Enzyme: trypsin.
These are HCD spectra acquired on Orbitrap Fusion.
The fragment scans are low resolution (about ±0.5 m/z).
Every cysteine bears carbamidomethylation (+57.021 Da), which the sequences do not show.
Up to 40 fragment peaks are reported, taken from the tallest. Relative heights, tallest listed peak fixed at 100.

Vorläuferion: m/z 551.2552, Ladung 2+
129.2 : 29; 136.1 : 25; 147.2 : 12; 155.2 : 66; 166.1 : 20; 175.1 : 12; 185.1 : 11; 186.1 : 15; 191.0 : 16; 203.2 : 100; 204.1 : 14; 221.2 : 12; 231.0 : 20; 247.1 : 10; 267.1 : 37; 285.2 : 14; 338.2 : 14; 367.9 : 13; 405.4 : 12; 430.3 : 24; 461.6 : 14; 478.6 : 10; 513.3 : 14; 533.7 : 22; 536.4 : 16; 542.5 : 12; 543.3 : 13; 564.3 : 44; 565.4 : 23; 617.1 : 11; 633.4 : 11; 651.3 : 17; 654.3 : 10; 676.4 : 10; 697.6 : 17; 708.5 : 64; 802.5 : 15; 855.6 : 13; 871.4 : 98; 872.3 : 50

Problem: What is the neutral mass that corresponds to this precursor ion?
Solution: Using (m/z − 1.00728) × 2, the mass is 1100.496 Da.

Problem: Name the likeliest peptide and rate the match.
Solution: VMYGSPEYR [99%]

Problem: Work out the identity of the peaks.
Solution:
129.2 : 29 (none); 136.1 : 25 (immonium Y); 147.2 : 12 (none); 155.2 : 66 (none); 166.1 : 20 (none); 175.1 : 12 (y(1)); 185.1 : 11 (none); 186.1 : 15 (none); 191.0 : 16 (none); 203.2 : 100 (a(2)); 204.1 : 14 (none); 221.2 : 12 (none); 231.0 : 20 (b(2)); 247.1 : 10 (none); 267.1 : 37 (none); 285.2 : 14 (none); 338.2 : 14 (y(2)); 367.9 : 13 (none); 405.4 : 12 (none); 430.3 : 24 (none); 461.6 : 14 (none); 478.6 : 10 (none); 513.3 : 14 (none); 533.7 : 22 (none); 536.4 : 16 (none); 542.5 : 12 (prec-H2O²⁺); 543.3 : 13 (none); 564.3 : 44 (y(4)); 565.4 : 23 (none); 617.1 : 11 (none); 633.4 : 11 (none); 651.3 : 17 (y(5)); 654.3 : 10 (none); 676.4 : 10 (none); 697.6 : 17 (none); 708.5 : 64 (y(6)); 802.5 : 15 (none); 855.6 : 13 (none); 871.4 : 98 (y(7)); 872.3 : 50 (y(7) 13C)

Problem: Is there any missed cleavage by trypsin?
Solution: No, none.

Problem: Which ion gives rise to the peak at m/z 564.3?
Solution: The peak at m/z 564.3 belongs to y(4), i.e. the last 4 residues (PEYR), charge 1+.